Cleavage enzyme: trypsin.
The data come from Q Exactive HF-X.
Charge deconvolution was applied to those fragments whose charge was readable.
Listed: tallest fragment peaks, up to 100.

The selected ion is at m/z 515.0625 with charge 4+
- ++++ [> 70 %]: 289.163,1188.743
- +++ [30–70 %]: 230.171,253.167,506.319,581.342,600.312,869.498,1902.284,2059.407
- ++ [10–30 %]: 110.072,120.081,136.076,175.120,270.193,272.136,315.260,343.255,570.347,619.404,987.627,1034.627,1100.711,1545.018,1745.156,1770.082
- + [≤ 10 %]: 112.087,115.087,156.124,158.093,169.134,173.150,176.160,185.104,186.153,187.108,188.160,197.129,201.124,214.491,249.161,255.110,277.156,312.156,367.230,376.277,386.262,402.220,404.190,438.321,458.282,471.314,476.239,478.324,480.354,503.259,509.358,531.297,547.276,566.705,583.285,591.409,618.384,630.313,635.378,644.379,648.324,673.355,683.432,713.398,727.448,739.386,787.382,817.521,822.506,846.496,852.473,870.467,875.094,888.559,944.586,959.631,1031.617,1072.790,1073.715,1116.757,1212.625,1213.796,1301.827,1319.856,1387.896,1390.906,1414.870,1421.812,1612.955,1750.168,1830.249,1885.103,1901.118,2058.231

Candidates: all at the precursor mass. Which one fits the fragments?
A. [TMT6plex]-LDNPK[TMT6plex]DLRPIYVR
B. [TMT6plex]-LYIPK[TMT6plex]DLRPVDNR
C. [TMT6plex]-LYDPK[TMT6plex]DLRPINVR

B, sequence [TMT6plex]-LYIPK[TMT6plex]DLRPVDNR.

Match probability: 99%
Peak identities:
| m/z | ion |
|---|---|
| 289.163 | y2 |
| 1188.743 | b6 |
| 869.498 | y7 |
| 230.171 | whole tag |
| 600.312 | y5 |
| 506.319 | b2 |
| 343.255 | b1 |
| 570.347 | internal PK[TMT6plex]D |
| 175.120 | y1 |
| 272.136 | y2-NH3 |
| 619.404 | b3 |
| 136.076 | immonium Y |
| 270.193 | internal LR |
| 315.260 | a1 |
| 112.087 | immonium R-NH3 |
| 1073.715 | b5 |
| 169.134 | internal PV-CO |
| 158.093 | y1-NH3 |
| 312.156 | internal PVD |
| 852.473 | y7-NH3 |
| 478.324 | a2 |
| 249.161 | internal YI-CO |
| 583.285 | y5-NH3 |
| 591.409 | a3 |
| 739.386 | y6-NH3 |
| 1301.827 | b7 |
| 683.432 | internal IPK[TMT6plex]D |
| 1421.812 | y10-NH3 |
| 404.190 | y3 |
| 197.129 | internal PV |
| 503.259 | y4 |
| 277.156 | internal YI |